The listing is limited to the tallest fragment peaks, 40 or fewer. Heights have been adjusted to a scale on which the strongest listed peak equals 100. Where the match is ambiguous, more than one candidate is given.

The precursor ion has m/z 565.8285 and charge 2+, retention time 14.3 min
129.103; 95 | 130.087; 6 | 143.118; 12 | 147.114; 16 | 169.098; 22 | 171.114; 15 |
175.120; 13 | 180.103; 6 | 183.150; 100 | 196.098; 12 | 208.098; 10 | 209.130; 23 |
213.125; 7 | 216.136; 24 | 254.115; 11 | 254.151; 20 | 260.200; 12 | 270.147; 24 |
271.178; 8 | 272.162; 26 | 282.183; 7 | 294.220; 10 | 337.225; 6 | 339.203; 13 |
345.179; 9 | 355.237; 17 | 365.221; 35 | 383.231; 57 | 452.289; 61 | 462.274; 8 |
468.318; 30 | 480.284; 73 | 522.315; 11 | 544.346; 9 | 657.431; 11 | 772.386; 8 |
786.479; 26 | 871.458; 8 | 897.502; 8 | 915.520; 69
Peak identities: 147.114: y(1) +K; 260.200: y(2) +L; 544.346: y(5) +NAV; 657.431: y(6) +I; 786.479: y(7) +E; 915.520: y(8) +E; 522.315: y(9)^2 +K; 216.136: b(2) +SK; 345.179: b(3) +E; 772.386: b(7); 871.458: b(8) +V; 129.103: y(1)-H2O; 130.087: y(1)-NH3; 897.502: y(8)-H2O
Best match: SKEEINAVLK, firm, 99%
PTMs: none
Molecular formula: C49H87N13O17
Calculated monoisotopic mass: 1129.6343 Da
Precursor error: +7.2 ppm
Explained intensity: 33%
Bond coverage: 8 of 9
Neutral mass: 1129.642 Da
Termini: one end was not made by the enzyme
Residues whose order the peaks leave open: N6-A7

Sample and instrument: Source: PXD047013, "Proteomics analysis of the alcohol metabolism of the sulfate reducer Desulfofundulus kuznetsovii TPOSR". Biological source: Desulfofundulus sp. TPOSR. Experimental condition: strain: TPOSR (DSM 110707); genome: GCF_011393055.1; material: cells; time: mid-exponential phase. Enzyme used for proteolysis: trypsin. Spectra from Orbitrap Exploris 480, fragmentation method HCD.